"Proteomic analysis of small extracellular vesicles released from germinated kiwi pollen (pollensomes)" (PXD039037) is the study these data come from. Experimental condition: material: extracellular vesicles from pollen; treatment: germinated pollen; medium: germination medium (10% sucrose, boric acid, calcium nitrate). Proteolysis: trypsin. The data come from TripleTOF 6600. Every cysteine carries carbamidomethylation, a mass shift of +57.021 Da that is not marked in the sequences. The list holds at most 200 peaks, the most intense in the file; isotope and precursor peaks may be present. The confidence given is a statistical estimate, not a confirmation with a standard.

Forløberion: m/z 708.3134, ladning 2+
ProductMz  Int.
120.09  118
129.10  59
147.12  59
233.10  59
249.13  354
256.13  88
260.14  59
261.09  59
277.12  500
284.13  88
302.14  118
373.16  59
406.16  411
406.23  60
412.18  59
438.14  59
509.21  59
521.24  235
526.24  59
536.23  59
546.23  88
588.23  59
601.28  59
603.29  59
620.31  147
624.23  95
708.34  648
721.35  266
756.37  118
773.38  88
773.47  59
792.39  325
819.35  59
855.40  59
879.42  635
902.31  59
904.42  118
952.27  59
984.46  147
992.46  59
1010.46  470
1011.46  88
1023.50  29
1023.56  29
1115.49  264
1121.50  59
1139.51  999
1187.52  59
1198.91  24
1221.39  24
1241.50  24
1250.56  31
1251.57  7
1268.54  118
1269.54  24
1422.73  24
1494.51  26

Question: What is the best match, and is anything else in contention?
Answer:
1. FEEMSATVDQMK (0.99)

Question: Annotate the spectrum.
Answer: y1-18 (129.10); a2 (249.13); b2 (277.12); b3 (406.16); y4 (521.24); y5-17 (603.29); y5 (620.31); b5 (624.23); y6 (721.35); y7 (792.39); y8 (879.42); y9-18 (992.46); y9 (1010.46); y9 iso1 (1011.46); y10-18 (1121.50); y10 (1139.51); y11-18 (1250.56); y11-18 iso1 (1251.57); y11 (1268.54); y11 iso1 (1269.54)

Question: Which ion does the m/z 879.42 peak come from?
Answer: m/z 879.42, ion y8, the last 8 residues (SATVDQMK), charge 1+.

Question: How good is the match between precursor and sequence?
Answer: The computed m/z is 708.3127; the error is therefore +1.0 ppm.

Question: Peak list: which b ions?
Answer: b2, b3 and b5.